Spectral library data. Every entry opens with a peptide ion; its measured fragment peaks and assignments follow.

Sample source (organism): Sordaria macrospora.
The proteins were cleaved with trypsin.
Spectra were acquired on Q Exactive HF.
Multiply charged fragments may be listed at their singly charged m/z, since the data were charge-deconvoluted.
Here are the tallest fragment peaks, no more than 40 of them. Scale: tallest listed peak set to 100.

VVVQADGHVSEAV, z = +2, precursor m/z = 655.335
101.071 10 Imm-Q
110.072 30 Imm-H
117.103 9
118.086 11 y1
120.081 47
129.103 26
136.076 35
147.113 10
156.076 11
158.092 14
171.149 91 a2
175.119 15
186.087 12
189.123 13 y2
199.144 100 b2
219.149 16
228.134 29 VQ internal
244.166 16
248.068 10
298.212 10 b3
338.181 10
480.219 15
591.250 9
608.280 18
633.333 9
696.292 9
698.334 11
707.353 17
767.331 14
785.395 11
806.405 12 b8
813.376 14 y8
884.415 29 y9
895.409 10
923.419 10
994.467 21 y10-18
995.445 21 y10-17
1012.470 11 y10
1111.544 28 y11
1309.690 55
Confidence in the match: strong

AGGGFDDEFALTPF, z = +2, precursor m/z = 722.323
120.081 8 Imm-F
136.076 2
159.092 1
166.087 2 y1
171.113 2 TP-28 internal
175.119 3
183.150 1
199.108 3 TP internal
215.139 1 LT internal
217.134 1
263.139 100 y2
291.145 1
362.183 2
364.187 9 y3
392.146 1 DEF internal
434.167 2
439.229 2
459.262 1 y4-18
505.207 2 b6
507.175 1 FDDE internal
549.198 1
578.211 1
602.219 3 b7-18
620.227 2 b7
678.244 2
701.363 4
704.255 1
731.259 2 b8-18
749.272 3 b8
765.369 2
830.404 6
851.327 1
878.312 3
896.334 4 b9
913.346 3
943.489 5
949.373 2 b10-18
967.378 4 b10
1036.464 1 y9-18
1062.450 1 b11-18
Confidence in the match: very strong

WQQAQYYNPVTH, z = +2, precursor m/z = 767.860
110.072 23 Imm-H
120.082 17
129.103 15
130.065 11
132.081 11
136.076 30 Imm-Y
147.114 13
156.077 42 y1
159.077 8
159.092 100 Imm-W
170.060 56
187.087 13
200.103 7 QA internal
201.124 11 VT internal
204.114 33
215.118 7
239.115 21 y2-18
242.113 13
257.125 63 y2
298.119 51 b2-17
298.177 12 PVT internal
311.136 14
315.145 54 b2
328.163 18 QQA internal
389.147 7
443.205 13 b3
453.246 94 y4
567.293 25 y5
730.352 15 y6
750.374 7
758.884 6
893.423 28 y7
1004.452 16 y8-17
1021.475 6 y8
1092.514 28 y9
1129.610 44
1203.545 33 y10-17
1220.565 16 y10
1331.590 12
1536.744 21
Confidence in the match: very strong